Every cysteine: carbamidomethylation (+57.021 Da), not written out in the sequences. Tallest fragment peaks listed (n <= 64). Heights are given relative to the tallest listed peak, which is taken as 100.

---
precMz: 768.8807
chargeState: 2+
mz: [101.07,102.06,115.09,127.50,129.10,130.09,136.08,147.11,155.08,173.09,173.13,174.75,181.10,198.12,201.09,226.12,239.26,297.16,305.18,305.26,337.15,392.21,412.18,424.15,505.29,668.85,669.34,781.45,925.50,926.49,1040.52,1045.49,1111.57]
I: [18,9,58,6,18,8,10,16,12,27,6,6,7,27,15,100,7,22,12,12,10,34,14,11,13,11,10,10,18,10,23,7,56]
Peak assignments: 101.07 (immonium Q), 102.06 (immonium E), 129.10 (y1-H2O), 130.09 (y1-NH3), 136.08 (immonium Y), 147.11 (y1), 173.09 (a2), 198.12 (internal PQ-CO), 201.09 (b2), 226.12 (internal PQ), 297.16 (internal PQA), 305.18 (y3), 392.21 (y4), 412.18 (internal PQAD), 505.29 (y5), 668.85 (y13++), 781.45 (y7), 925.50 (y9), 1040.52 (y10), 1111.57 (y11)
Assignment: AEPQADGSYLISGTK
Estimated probability: 99%
Modifications: none
Molecular formula: C66H105N17O25
Theoretical neutral mass: 1535.7468 Da
Error: +0.1 ppm
Share of listed intensity explained: 74%
Cleavages seen: 9 of 14
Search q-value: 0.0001
Observed mass: 1535.747 Da
Stretches of unproven order: A1-E2, P3-Q4, G7-S8, Y9-L10, G13-T14

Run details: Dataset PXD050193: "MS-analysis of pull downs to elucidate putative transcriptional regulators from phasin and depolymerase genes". organism=Cupriavidus necator H16. Conditions of this sample: strain: Re2058/pCB113 (derived from H16); material: promoter pull-down eluate from crude protein extract; medium: mineral salts medium with canola oil and urea; treatment: promoter DNA pull-down. Protease for the digest: trypsin. The peptides were measured on Q Exactive HF. Where isotope peaks gave a fragment's charge, it was converted to its singly charged m/z.